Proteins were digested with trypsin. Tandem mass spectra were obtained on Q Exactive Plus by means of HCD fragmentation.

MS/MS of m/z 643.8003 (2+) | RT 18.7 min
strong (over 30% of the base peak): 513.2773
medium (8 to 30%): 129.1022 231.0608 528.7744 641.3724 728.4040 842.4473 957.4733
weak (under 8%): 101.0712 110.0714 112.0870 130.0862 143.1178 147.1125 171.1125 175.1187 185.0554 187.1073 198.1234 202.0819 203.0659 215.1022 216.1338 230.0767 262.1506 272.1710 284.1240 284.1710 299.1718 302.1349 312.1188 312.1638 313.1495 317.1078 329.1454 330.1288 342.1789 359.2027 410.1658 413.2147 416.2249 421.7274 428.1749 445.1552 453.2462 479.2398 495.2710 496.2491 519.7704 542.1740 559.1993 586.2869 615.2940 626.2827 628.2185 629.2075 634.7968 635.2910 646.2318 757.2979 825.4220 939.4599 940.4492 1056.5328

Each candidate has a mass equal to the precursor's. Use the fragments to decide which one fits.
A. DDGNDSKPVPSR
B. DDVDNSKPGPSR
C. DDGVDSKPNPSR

Best fit: B
b and y ions matched: 7 for A, 19 for B and 7 for C.

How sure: secure, 99%
Fragment ions: 112.0870 R-NH3 immonium; 175.1187 y1; 187.1073 int DV-CO; 198.1234 int SK-H2O; 202.0819 int NS; 203.0659 a2; 215.1022 int DV; 216.1338 int SK; 230.0767 int DN; 231.0608 b2; 262.1506 y2; 302.1349 a3; 312.1188 b3-H2O; 317.1078 int DNS; 329.1454 int VDN; 330.1288 b3; 342.1789 y3-NH3; 359.2027 y3; 413.2147 y8-NH3 2+; 416.2249 y4; 421.7274 y8 2+; 445.1552 b4; 479.2398 y9 2+; 495.2710 y5-H2O; 496.2491 y5-NH3; 513.2773 y5; 519.7704 y10-H2O 2+; 528.7744 y10 2+; 542.1740 b5-NH3; 559.1993 b5; 586.2869 y11 2+; 628.2185 b6-H2O; 629.2075 b6-NH3; 634.7968 parent-H2O 2+; 635.2910 parent-NH3 2+; 641.3724 y6; 646.2318 b6; 728.4040 y7; 757.2979 b7-NH3; 825.4220 y8-NH3; 842.4473 y8; 939.4599 y9-H2O; 940.4492 y9-NH3; 957.4733 y9; 1056.5328 y10